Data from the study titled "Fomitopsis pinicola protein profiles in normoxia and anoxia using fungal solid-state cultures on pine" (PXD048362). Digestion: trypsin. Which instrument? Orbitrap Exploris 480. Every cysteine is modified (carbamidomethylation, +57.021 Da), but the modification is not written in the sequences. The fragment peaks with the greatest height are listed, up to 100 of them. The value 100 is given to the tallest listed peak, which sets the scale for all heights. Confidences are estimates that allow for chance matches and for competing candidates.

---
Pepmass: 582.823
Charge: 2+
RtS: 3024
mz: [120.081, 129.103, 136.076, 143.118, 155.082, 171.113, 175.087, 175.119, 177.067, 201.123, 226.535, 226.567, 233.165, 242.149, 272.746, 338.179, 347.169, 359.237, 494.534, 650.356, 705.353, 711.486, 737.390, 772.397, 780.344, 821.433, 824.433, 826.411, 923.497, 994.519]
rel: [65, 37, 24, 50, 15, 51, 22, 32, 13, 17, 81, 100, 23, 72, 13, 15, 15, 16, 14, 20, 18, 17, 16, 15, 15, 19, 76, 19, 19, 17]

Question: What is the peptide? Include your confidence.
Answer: GLAVSSSQFIR
Reliability: confident, 99%

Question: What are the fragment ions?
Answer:
175.119 y1
650.356 y5
737.390 y6
824.433 y7
923.497 y8
994.519 y9
171.113 b2
242.149 b3
143.118 a2
120.081 immonium F